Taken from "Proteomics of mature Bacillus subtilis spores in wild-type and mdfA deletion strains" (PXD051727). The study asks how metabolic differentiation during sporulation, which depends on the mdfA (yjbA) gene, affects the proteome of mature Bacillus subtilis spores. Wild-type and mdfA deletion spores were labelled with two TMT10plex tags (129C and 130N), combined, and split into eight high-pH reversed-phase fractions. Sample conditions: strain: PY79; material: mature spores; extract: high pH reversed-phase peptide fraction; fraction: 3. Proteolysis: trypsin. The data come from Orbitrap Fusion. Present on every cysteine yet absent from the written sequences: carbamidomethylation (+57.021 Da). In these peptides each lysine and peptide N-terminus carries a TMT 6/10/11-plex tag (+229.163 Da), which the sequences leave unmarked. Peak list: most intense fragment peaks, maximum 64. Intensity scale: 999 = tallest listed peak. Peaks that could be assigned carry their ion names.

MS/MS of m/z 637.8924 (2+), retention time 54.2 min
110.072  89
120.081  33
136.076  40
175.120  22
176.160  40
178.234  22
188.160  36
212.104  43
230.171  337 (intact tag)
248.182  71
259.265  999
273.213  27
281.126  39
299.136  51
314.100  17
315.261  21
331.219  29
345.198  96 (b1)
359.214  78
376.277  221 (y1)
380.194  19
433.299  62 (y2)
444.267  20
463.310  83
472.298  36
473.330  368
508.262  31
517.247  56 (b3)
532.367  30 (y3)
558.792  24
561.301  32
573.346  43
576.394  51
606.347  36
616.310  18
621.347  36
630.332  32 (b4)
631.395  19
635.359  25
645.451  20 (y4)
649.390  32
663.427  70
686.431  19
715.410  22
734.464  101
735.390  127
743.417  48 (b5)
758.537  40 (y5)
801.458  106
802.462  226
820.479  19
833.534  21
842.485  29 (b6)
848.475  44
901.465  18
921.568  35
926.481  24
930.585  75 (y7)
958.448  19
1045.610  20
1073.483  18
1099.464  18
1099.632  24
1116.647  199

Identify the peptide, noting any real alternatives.
1. DGDLLVGK, probability 99%